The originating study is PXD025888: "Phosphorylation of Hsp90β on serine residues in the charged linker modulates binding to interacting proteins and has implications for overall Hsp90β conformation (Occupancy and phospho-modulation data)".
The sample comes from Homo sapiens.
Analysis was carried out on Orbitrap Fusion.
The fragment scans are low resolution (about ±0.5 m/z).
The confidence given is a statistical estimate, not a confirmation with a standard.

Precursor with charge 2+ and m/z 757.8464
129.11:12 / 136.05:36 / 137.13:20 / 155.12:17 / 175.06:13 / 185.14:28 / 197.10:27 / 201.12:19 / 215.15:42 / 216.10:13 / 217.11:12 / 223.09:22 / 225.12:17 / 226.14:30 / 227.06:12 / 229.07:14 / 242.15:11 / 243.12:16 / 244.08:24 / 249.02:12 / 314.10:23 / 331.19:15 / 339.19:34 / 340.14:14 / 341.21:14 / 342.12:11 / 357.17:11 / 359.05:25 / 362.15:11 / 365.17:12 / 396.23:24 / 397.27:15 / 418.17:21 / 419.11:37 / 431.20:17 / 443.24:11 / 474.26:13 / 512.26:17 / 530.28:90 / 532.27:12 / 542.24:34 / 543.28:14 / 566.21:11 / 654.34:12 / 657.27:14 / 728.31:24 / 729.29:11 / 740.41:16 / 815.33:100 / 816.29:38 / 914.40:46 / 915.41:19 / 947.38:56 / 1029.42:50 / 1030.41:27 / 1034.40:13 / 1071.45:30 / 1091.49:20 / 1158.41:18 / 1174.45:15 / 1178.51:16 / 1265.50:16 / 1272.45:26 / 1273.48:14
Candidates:
1. ELNEDVSADVEER[Label:13C(6)15N(4)] [99%]
Mods: a heavy SILAC label on R13 | Theoretical neutral mass: 1513.6772 Da | Precursor error: +0.7 ppm | Share of listed intensity explained: 42% | Bonds covered: 11 of 12 | Taxon: Homo sapiens
Peaks accounted for: y1 at 185.14; a2 at 215.15; b2-H2O at 225.12; b2 at 243.12; y2 at 314.10; b3-H2O at 339.19; b3 at 357.17; y3 at 443.24; y4 at 542.24; y4+i at 543.28; y5 at 657.27; y6 at 728.31; y6+i at 729.29; y7 at 815.33; y7+i at 816.29; y8 at 914.40; y8+i at 915.41; y9 at 1029.42; y9+i at 1030.41; y10 at 1158.41; y11 at 1272.45; y11+i at 1273.48